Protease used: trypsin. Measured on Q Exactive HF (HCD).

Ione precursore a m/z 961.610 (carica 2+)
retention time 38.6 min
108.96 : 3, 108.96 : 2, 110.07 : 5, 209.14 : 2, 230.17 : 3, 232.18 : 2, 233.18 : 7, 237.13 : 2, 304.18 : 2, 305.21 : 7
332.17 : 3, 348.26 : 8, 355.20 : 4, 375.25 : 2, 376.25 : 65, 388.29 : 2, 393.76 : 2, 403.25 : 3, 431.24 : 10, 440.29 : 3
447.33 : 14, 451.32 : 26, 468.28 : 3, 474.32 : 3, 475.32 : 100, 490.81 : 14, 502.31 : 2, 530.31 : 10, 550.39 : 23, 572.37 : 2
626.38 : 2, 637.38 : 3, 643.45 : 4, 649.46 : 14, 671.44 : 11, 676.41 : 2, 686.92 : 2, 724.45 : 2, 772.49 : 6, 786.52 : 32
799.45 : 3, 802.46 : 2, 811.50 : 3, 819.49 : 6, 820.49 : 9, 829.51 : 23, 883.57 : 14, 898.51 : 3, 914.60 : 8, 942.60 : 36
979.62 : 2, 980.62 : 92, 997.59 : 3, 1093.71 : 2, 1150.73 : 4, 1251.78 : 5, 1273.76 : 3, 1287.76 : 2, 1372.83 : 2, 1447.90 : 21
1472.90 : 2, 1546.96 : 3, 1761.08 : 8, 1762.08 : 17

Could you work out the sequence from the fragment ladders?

Precursor neutral mass is 1921.205 Da (m/z 961.610, charge state 2+).

y ladder from the C-terminus, baseline water + proton = 19.018:
y1 451.32: +432.30 = K(+304.21)
y2 550.39: +99.07 = V
y3 649.46: +99.07 = V
y4 786.52: +137.06 = H
y5 883.57: +97.05 = P
y6 980.62: +97.05 = P
y7 1093.71: +113.09 = L/I
y8 1150.73: +57.02 = G
y9 1251.78: +101.05 = T
y11 1447.90: +196.12 = a gap, perhaps P + V
y12 1546.96: +99.06 = V
MH+ minus the last y ion: 375.25 = A with the terminal +304.21

b series, N-terminal end first, starting from the mass of a proton (1.007):
b1 376.25: +375.24 = A with the terminal +304.21
b2 475.32: +99.07 = V
b3 572.37: +97.05 = P
b4 671.44: +99.07 = V
b5 772.49: +101.05 = T
b6 829.51: +57.02 = G
b7 942.60: +113.09 = L/I
b? 1273.76: +331.16 = an unassigned stretch
b? 1372.83: +99.07 = V
What is left from the last b ion to MH+ less water: 531.37 = a gap, perhaps K(+304.21) + V

Matched peptide: [+304.2071]-AVPVTGIPPHVVK[+304.2071]. Calculated mass: 1921.201 Da. The ladders do not distinguish L from I.

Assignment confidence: 99%
Identified fragments: 475.32 [b2] | 980.62 [y6] | 376.25 [b1] | 942.60 [b7] | 786.52 [y4] | 451.32 [y1] | 550.39 [y2] | 829.51 [b6] | 1447.90 [y11] | 490.81 [y6++] | 447.33 [a2] | 883.57 [y5] | 649.46 [y3] | 671.44 [b4] | 530.31 [int. PPHVV] | 431.24 [int. PPHV] | 914.60 [a7] | 348.26 [a1] | 305.21 [tag ion] | 772.49 [b5] | 110.07 [Imm-H] | 1251.78 [y9] | 1150.73 [y8] | 643.45 [a4] | 355.20 [int. PVTG] | 332.17 [int. PPH] | 811.50 [b6-H2O] | 1273.76 [b10] | 468.28 [int. PVTGI] | 1546.96 [y12] | 637.38 [b10++] | 724.45 [y11++] | 237.13 [int. HV] | 572.37 [b3] | 1093.71 [y7] | 686.92 [b11++] | 1372.83 [b11] | 209.14 [int. HV-CO]